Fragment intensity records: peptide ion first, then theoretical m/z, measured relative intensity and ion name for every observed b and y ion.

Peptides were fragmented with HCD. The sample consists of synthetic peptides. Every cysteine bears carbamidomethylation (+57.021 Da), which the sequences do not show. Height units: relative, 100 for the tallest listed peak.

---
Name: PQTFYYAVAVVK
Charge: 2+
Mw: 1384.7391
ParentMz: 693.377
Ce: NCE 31
peaks:
- [147.113, 28, "y1"]
- [226.119, 100, "b2"]
- [246.181, 28, "y2"]
- [327.166, 35, "b3"]
- [345.250, 9, "y3"]
- [416.287, 21, "y4"]
- [474.235, 10, "b4"]
- [515.355, 9, "y5"]
- [586.392, 16, "y6"]
- [637.298, 5, "b5"]
- [749.456, 24, "y7"]
- [800.361, 3, "b6"]
- [871.398, 9, "b7"]
- [912.519, 22, "y8"]
- [970.467, 4, "b8"]
- [1041.504, 7, "b9"]
- [1059.587, 22, "y9"]
- [1140.572, 4, "b10"]
- [1160.635, 51, "y10"]
- [1288.694, 7, "y11"]

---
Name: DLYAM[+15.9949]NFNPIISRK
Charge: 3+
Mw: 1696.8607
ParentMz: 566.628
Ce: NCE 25
peaks:
- [229.118, 28, "b2"]
- [357.237, 8, "y6++"]
- [390.246, 4, "y3"]
- [392.182, 9, "b3"]
- [414.259, 2, "y7++"]
- [463.219, 3, "b4"]
- [487.793, 3, "y8++"]
- [503.330, 11, "y4"]
- [544.814, 8, "y9++"]
- [616.414, 1, "y5"]
- [618.332, 25, "y10++"]
- [653.850, 70, "y11++"]
- [713.467, 9, "y6"]
- [735.382, 100, "y12++"]
- [827.510, 3, "y7"]
- [985.408, 1, "b8"]

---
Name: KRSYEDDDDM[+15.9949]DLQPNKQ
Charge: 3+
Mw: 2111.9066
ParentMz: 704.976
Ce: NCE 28
peaks:
- [147.076, 20, "y1"]
- [243.637, 4, "y4++"]
- [275.171, 17, "y2"]
- [285.203, 2, "b2"]
- [389.214, 6, "y3"]
- [390.188, 6, "b6++"]
- [447.701, 8, "b7++"]
- [486.267, 100, "y4"]
- [495.240, 2, "y8++"]
- [505.215, 8, "b8++"]
- [535.299, 1, "b4"]
- [562.728, 18, "b9++"]
- [614.326, 8, "y5"]
- [636.246, 9, "b10++"]
- [664.341, 5, "b5"]
- [693.759, 44, "b11++"]
- [750.301, 25, "b12++"]
- [779.368, 5, "b6"]
- [814.331, 68, "b13++"]
- [842.437, 9, "y7"]
- [862.857, 1, "b14++"]
- [894.395, 6, "b7"]
- [919.879, 5, "b15++"]
- [983.926, 6, "b16++"]
- [989.472, 2, "y8"]
- [1009.422, 6, "b8"]
- [1104.499, 2, "y9"]
- [1124.449, 6, "b9"]

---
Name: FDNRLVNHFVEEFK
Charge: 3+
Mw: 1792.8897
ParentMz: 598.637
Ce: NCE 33
peaks:
- [147.113, 60, "y1"]
- [212.116, 2, "y3++"]
- [263.103, 4, "b2"]
- [294.181, 100, "y2"]
- [323.669, 2, "b5++"]
- [423.224, 16, "y3"]
- [430.225, 5, "b7++"]
- [468.235, 26, "y7++"]
- [498.754, 99, "b8++"]
- [525.256, 8, "y8++"]
- [533.247, 11, "b4"]
- [552.266, 26, "y4"]
- [572.288, 67, "b9++"]
- [621.823, 34, "b10++"]
- [646.331, 14, "b5"]
- [651.335, 71, "y5"]
- [686.344, 51, "b11++"]
- [745.399, 25, "b6"]
- [750.865, 54, "b12++"]
- [766.404, 8, "y12++"]
- [798.403, 61, "y6"]
- [823.918, 12, "y13++"]
- [824.399, 18, "b13++"]
- [859.442, 84, "b7"]
- [935.462, 8, "y7"]
- [996.501, 23, "b8"]
- [1049.505, 7, "y8"]
- [1143.569, 4, "b9"]